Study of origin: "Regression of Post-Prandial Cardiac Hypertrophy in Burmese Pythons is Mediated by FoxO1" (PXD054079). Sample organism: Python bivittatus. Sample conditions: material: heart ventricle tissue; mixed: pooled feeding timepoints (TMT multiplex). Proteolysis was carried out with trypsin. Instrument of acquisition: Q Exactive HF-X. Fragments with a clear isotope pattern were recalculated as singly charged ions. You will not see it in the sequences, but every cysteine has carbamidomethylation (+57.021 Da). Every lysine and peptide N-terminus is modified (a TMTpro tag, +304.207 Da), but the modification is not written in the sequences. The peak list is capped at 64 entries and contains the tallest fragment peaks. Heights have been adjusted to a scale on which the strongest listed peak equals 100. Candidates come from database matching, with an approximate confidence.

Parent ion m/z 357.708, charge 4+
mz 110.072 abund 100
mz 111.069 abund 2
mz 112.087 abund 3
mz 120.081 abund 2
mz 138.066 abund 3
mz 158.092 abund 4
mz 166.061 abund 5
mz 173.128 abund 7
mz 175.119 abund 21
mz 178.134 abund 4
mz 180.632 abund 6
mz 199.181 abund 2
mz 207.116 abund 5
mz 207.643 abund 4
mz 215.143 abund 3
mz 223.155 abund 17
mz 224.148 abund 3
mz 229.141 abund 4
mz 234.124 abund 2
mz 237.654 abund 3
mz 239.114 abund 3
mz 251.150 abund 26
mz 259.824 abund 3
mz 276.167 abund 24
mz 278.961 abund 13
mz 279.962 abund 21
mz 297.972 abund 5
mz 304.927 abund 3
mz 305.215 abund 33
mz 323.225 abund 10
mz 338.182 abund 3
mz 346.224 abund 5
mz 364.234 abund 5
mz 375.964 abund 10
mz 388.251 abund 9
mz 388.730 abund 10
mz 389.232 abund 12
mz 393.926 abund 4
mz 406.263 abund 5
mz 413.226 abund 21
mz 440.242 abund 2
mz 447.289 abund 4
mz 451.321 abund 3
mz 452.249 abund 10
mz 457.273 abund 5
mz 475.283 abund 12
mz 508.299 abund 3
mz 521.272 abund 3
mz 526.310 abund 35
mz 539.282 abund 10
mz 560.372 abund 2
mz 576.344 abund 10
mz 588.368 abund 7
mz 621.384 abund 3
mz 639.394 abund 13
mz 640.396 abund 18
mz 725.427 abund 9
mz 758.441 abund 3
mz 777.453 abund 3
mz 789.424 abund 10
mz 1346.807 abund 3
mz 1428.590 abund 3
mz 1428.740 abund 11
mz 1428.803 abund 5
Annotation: y1 175.119, y2 276.167, y3 413.226, y3^2+ 207.116, y4 526.310, y5 639.394, y6^2+ 388.730, b1 452.249, b2 539.282, b4 789.424, b6^2+ 508.299, y1-NH3 158.092, y5-H2O 621.384, y6-H2O 758.441, b2-CH4SO 475.283, b2-H2O 521.272, b3-CH4SO 588.368, b4-CH4SO 725.427, int(IH-CO) 223.155, int(HT) 239.114, int(IH) 251.150, int(SIH) 338.182, int(IHL) 364.234, imm. H 110.072, imm. R-NH3 112.087, whole tag 305.215
Proposed sequence: M[Oxidation]SIHLIHTR
Conf.: 99%
Elemental formula: C56[13C]7H107N17[15N]2O16S | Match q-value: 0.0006 | Source protein: HIG1 domain family member 1A, mitochondrial (HIGD1A, A0A9F2R0I8) | Residues: 54-62 | Organism: Python bivittatus | Precursor neutral mass: 1426.803 Da